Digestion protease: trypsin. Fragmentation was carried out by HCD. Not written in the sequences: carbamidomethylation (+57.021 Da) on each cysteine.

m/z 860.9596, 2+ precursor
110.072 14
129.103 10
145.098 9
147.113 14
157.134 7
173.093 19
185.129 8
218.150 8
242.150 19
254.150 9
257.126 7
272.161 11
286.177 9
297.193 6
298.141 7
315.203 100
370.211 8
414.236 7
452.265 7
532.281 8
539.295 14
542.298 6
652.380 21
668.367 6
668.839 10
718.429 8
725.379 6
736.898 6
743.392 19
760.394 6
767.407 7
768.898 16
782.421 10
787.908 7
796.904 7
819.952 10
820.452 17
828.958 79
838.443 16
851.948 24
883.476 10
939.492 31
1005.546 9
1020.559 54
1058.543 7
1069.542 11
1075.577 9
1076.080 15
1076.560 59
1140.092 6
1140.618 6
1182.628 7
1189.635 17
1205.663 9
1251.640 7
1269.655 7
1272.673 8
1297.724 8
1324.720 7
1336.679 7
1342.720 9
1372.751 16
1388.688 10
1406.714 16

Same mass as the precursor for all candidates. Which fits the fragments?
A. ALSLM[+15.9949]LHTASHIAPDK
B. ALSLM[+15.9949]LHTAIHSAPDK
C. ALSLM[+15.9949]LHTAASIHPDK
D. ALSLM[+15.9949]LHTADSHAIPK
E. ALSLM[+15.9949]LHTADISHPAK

Answer: E
The b and y ions that match come to 16 for A, 16 for B, 16 for C, 18 for D and 25 for E.

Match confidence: 99%
Peak labels: 147.113 y1 | 218.150 y2 | 315.203 y3 | 452.265 y4 | 539.295 y5 | 652.380 y6 | 767.407 y7 | 838.443 y8 | 939.492 y9 | 1076.560 y10 | 1189.635 y11 | 1336.679 y12 | 668.839 y12^2+ | 725.379 y13^2+ | 768.898 y14^2+ | 185.129 b2 | 272.161 b3 | 532.281 b5 | 782.421 b7 | 883.476 b8 | 1069.542 b10 | 1182.628 b11 | 1269.655 b12 | 1406.714 b13 | 787.908 b15^2+ | 129.103 y1-H2O | 297.193 y3-H2O | 1058.543 y10-H2O | 1272.673 y12-CH4SO | 736.898 y14-CH4SO^2+ | 254.150 b3-H2O | 718.429 b7-CH4SO | 1205.663 b12-CH4SO | 1251.640 b12-H2O | 1342.720 b13-CH4SO | 157.134 a2 | 828.958 p-CH4SO^2+ | 851.948 p-H2O^2+ | 145.098 int TA-CO | 173.093 int TA | 110.072 imm H